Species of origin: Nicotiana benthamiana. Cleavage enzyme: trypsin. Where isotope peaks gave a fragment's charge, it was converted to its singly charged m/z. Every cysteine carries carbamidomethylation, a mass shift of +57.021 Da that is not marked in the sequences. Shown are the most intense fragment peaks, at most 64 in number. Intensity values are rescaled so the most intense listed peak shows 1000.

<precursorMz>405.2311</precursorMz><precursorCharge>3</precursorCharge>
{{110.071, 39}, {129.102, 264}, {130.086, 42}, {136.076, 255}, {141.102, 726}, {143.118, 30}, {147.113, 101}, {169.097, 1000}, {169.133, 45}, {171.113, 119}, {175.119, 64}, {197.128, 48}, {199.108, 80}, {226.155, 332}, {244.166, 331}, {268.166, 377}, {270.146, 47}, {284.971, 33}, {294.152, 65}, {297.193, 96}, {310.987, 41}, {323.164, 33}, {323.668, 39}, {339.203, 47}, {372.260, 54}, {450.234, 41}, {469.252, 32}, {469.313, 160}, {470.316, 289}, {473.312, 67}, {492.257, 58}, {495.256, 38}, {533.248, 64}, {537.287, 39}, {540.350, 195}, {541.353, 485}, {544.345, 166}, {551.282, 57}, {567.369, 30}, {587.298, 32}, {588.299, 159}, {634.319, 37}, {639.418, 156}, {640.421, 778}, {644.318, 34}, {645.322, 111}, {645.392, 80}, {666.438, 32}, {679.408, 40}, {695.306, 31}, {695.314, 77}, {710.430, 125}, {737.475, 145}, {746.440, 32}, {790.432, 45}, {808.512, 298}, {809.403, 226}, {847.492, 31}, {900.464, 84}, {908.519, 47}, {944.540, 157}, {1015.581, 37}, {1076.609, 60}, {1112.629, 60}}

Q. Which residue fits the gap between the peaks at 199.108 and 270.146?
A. Taking the difference yields 71.038, in agreement with alanine (A), residue mass 71.037.

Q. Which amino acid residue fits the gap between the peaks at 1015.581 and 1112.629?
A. The difference is 97.048, which corresponds to proline (P), residue mass 97.053.

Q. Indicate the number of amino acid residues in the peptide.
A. Residue count: 12.

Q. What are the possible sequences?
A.
1. TPAPTTTATKPK, probability 0.99

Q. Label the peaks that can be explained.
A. {"147.113": "y1", "244.166": "y2", "372.260": "y3", "473.312": "y4", "544.345": "y5", "645.392": "y6", "746.440": "y7", "847.492": "y8", "944.540": "y9", "1015.581": "y10", "1112.629": "y11", "199.108": "b2", "270.146": "b3", "129.102": "y1-H2O", "130.086": "y1-NH3", "226.155": "y2-H2O", "450.234": "b5-H2O", "551.282": "b6-H2O", "171.113": "a2"}

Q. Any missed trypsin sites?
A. No missed cleavages.